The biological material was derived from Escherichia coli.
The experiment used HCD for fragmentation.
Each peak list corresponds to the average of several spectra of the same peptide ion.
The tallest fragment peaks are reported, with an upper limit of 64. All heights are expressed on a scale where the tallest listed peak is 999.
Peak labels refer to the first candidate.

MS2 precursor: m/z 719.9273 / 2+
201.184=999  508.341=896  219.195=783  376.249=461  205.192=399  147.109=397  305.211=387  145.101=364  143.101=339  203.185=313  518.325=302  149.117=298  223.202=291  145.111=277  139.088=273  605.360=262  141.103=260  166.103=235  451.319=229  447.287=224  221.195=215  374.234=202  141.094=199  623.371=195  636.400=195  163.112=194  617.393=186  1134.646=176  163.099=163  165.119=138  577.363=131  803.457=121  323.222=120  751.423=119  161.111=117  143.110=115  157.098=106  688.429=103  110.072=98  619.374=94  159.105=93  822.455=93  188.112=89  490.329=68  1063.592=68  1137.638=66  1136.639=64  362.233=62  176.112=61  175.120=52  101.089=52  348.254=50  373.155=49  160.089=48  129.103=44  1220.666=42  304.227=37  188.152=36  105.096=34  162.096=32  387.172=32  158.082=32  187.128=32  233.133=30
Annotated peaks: cleaved tag at 305.211, a1 at 348.254, b1 at 376.249, b2 at 447.287, y1 at 451.319, a3 at 490.329, y2 at 508.341, b3 at 518.325, b4 at 617.393, y3-NH3 at 619.374, y3 at 636.400, b5 at 688.429, y4 at 751.423, b6 at 803.457, y5 at 822.455
Assignment: [iTRAQ8plex]-AAAVAN[Deamidated]QGK[iTRAQ8plex] [0.99]
Molecular formula: C48[13C]14H107N17[15N]2O19; Protein match: 2,3-bisphosphoglycerate-dependent phosphoglycerate mutase (gpmA, P62707); Position in protein: 240-248; Protein's organism: Escherichia coli; Residues the ladder does not order: none